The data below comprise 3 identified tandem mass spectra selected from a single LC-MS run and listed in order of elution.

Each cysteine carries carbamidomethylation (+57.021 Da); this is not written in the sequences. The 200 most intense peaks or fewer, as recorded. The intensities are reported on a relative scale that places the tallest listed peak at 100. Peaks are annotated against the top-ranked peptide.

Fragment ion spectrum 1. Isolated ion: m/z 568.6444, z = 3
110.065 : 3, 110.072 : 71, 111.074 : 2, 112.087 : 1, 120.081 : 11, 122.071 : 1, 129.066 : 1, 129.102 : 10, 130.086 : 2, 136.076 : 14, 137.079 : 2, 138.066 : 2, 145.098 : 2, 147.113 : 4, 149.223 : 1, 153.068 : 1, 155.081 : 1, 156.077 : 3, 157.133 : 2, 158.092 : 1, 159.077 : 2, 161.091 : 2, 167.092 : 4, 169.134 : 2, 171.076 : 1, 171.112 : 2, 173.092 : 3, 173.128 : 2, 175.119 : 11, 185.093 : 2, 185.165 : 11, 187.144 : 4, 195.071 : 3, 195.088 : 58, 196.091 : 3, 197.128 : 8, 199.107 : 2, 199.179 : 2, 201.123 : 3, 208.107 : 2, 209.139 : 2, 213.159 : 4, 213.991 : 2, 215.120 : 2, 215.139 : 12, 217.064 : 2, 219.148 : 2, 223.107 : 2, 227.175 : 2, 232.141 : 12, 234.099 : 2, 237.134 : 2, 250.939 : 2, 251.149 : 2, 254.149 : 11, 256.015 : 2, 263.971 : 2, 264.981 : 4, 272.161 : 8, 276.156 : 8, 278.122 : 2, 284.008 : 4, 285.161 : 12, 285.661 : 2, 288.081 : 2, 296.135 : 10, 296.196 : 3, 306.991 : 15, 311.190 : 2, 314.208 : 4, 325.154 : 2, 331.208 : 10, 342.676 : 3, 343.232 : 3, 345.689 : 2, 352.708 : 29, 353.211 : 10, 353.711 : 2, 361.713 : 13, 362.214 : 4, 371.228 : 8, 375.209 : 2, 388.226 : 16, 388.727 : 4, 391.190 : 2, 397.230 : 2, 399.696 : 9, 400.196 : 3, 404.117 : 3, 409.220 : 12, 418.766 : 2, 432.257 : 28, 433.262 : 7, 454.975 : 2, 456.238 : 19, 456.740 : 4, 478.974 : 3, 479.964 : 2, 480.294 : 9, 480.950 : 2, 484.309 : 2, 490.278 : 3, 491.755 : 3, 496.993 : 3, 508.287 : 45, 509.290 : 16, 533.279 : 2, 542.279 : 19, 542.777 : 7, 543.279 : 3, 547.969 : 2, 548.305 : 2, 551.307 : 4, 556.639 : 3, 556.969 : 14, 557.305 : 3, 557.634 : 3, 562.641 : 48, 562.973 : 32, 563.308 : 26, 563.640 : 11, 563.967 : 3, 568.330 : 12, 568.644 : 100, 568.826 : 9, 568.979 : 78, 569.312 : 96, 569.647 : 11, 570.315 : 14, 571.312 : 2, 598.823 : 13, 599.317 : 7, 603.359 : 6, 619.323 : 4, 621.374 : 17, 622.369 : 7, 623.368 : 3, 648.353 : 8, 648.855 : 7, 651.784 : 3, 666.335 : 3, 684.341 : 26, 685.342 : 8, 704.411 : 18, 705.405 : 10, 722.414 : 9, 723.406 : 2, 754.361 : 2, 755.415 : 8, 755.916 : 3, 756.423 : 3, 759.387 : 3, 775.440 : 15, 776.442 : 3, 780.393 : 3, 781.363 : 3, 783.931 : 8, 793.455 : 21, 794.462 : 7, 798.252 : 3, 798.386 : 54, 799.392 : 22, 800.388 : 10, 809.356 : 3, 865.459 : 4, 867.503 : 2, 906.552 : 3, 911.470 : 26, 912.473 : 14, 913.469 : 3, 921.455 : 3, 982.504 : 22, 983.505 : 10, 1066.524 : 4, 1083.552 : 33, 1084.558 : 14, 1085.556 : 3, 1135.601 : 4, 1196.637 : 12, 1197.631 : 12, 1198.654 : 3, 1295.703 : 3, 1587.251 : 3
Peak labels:
y1 +R: 175.12
y2 +G: 232.14
y3 +V: 331.21
y4 +T: 432.26
y5++ +H: 285.16
y6 +N[+0.9840]: 684.34
y6++: 342.68
y7 +N: 798.39
y7++: 399.70
y8 +L: 911.47
y8++: 456.24
y9 +A: 982.50
y9++: 491.76
y10 +T: 1083.55
y10++: 542.28
y11 +I: 1196.64
y11++: 598.82
y12 +V: 1295.70
y12++: 648.35
y14++ +TL: 755.42
y15++ +G: 783.93
b2 +HG: 195.09
b3 +T: 296.14
b4 +L: 409.22
b5 +V: 508.29
b6 +I: 621.37
b6++: 311.19
b7 +T: 722.41
b7++: 361.71
b8 +A: 793.46
b8++: 397.23
b11 +LNN[+0.9840]: 1135.60
y1-NH3: 158.09
y5-H2O: 551.31
y5-H2O++: 276.16
y6-H2O: 666.34
y7-NH3: 781.36
y10-NH3: 1066.52
y10-H2O++: 533.28
b3-H2O: 278.12
b5-H2O: 490.28
b6-H2O: 603.36
b7-H2O: 704.41
b7-H2O++: 352.71
b8-H2O: 775.44
b8-H2O++: 388.23
a2: 167.09
a5: 480.29
p-H2O+++: 562.64
p+++: 568.64
int. TA-CO: 145.10
int. TA-H2O: 155.08
int. GT: 159.08
int. TA: 173.09
int. TV-CO: 173.13
int. LV-CO: 185.17
int. TL-CO: 187.14
int. TL-H2O: 197.13
int. TV: 201.12
int. LV: 213.16
int. TL: 215.14
int. GTL-H2O: 254.15
int. GTL: 272.16
int. TLV-H2O: 296.20
int. TLV: 314.21
int. GTLV: 371.23
H immonium: 110.07
R-NH3 immonium: 112.09
H immonium iso1: 111.07
b2 iso1: 196.09
y5++ iso1: 285.66
b7-H2O++ iso1: 353.21
b7-H2O++ iso2: 353.71
b7++ iso1: 362.21
b8-H2O++ iso1: 388.73
y7++ iso1: 400.20
y4 iso1: 433.26
y8++ iso1: 456.74
b5 iso1: 509.29
y10++ iso1: 542.78
y10++ iso2: 543.28
p-H2O+++ iso1: 562.97
p-H2O+++ iso2: 563.31
p-H2O+++ iso3: 563.64
p+++ iso1: 568.98
p+++ iso2: 569.31
p+++ iso3: 569.65
y12++ iso1: 648.86
y6 iso1: 685.34
y14++ iso1: 755.92
y14++ iso2: 756.42
b8-H2O iso1: 776.44
b8 iso1: 794.46
y7 iso1: 799.39
y8 iso1: 912.47
y8 iso2: 913.47
y9 iso1: 983.51
y10 iso1: 1084.56
y10 iso2: 1085.56
y11 iso1: 1197.63
ID: HGTLVITALNN[+0.9840]HTVGR
Confidence: 99%

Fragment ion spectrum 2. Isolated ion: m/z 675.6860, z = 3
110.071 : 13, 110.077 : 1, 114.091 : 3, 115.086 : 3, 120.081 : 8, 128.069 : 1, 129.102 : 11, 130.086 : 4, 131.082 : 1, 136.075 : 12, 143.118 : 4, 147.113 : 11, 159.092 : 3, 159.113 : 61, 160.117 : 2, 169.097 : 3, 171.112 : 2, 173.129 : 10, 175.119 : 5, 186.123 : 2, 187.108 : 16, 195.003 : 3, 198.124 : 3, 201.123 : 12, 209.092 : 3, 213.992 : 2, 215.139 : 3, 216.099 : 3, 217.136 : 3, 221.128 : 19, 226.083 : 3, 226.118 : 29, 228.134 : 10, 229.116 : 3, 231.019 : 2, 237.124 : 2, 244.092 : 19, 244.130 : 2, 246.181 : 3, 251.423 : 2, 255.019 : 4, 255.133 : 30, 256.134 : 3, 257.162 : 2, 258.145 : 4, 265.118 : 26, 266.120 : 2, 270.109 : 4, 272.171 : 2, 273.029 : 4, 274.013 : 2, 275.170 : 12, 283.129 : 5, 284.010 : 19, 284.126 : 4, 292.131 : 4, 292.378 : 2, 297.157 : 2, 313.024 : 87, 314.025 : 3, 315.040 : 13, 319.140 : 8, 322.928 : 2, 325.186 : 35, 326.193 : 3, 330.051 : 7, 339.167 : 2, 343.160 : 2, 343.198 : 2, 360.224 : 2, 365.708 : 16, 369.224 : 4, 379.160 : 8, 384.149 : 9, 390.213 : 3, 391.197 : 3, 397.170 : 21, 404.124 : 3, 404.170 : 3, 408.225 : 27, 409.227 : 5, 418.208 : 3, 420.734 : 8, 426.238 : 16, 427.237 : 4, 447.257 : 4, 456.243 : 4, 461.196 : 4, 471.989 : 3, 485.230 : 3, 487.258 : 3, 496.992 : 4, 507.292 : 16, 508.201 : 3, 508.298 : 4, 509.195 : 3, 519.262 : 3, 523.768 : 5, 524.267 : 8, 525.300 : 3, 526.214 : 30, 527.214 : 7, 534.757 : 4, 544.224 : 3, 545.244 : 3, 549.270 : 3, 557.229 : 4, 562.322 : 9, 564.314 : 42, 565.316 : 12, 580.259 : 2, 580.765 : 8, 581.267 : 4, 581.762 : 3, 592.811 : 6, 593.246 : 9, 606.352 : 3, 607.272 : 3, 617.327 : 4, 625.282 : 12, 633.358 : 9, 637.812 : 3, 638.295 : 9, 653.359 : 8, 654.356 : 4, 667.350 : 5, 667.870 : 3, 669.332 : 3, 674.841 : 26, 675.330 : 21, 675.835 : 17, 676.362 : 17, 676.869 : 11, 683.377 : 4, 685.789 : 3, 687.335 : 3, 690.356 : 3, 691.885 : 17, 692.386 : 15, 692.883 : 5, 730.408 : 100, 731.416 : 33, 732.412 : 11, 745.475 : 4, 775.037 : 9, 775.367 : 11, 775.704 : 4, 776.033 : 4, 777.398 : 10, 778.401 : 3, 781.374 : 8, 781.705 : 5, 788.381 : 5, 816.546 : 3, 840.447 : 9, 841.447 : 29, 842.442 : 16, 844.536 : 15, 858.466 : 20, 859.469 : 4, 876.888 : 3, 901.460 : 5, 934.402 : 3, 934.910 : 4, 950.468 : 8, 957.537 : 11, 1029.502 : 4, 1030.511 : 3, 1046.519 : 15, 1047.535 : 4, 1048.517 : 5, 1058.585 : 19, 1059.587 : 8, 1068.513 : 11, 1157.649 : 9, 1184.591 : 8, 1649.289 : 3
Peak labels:
y1 +K: 147.11
y2 +Q: 275.17
y5 +STV: 562.32
y6 +A: 633.36
y7 +P: 730.41
y7++: 365.71
y8 +Q: 858.47
y9 +V: 957.54
y10 +T: 1058.59
y11 +V: 1157.65
y13++ +PQ: 691.89
b5: 544.22
b10: 1068.51
y1-H2O: 129.10
y1-NH3: 130.09
y2-H2O: 257.16
y2-NH3: 258.15
y8-H2O: 840.45
y8-NH3: 841.45
y8-H2O++: 420.73
y13-NH3++: 683.38
b4-H2O: 397.17
b5-H2O: 526.21
b6-H2O: 625.28
int. QPA: 297.16
int. VPQ: 325.19
int. PASTV: 456.24
int. PQVTV: 525.30
int. PQVTVQ: 653.36
int. VPQ iso1: 326.19
b5-H2O iso1: 527.21
int. PQVTVQ iso1: 654.36
y13++ iso1: 692.39
y13++ iso2: 692.88
y7 iso1: 731.42
y8 iso1: 859.47
y10 iso1: 1059.59
ID: ADLN[+0.9840]EVPQVTVQPASTVQK
Confidence: 98%

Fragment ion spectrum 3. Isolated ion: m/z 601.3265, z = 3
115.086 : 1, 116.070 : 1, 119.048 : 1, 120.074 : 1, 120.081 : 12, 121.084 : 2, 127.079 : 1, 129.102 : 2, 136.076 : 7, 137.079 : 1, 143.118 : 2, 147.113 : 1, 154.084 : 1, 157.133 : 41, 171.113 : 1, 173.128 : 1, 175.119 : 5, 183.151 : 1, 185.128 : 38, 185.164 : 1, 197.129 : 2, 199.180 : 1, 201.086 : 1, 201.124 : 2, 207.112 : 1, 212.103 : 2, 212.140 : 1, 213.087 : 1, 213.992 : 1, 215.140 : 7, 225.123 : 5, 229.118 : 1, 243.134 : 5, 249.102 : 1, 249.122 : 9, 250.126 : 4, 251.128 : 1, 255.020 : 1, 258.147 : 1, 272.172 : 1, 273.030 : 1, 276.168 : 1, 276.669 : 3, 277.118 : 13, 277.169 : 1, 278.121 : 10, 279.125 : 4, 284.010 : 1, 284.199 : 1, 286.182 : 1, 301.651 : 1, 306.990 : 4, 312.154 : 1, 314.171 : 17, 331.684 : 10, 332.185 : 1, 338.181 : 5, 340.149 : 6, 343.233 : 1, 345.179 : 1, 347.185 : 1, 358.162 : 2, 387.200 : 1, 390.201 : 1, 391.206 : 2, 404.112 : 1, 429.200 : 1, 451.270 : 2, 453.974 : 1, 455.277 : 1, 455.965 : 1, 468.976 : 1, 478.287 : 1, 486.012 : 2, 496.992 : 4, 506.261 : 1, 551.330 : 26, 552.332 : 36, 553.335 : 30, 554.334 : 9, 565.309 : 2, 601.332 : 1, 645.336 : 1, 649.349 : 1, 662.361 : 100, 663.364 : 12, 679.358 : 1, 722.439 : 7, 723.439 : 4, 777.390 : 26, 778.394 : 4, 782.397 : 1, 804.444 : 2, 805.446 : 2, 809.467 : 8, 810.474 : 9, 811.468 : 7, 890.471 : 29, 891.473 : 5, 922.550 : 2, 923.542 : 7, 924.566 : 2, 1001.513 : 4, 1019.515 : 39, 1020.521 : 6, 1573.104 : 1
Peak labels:
y1 +R: 175.12
y2 +Y: 338.18
y3 +L: 451.27
y4 +N: 565.31
y5 +P: 662.36
y5++: 331.68
y6 +D: 777.39
y7 +L: 890.47
y8 +E: 1019.52
y5-NH3: 645.34
y8-H2O: 1001.51
p+++: 601.33
int. AL-CO: 157.13
int. AL: 185.13
int. LD-CO: 201.12
int. PN: 212.10
int. DP: 213.09
int. LE-CO: 215.14
int. LE-H2O: 225.12
int. LD: 229.12
int. LE: 243.13
int. ALE: 314.17
int. ELD-H2O: 340.15
int. ELD: 358.16
Y immonium: 136.08
Y immonium iso1: 137.08
y5++ iso1: 332.19
y5 iso1: 663.36
y6 iso1: 778.39
y7 iso1: 891.47
y8 iso1: 1020.52
ID: [+42.0106]-RMIRALELDPNLYR
Confidence: 99%

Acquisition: organism=Homo sapiens. Dissociation method: HCD.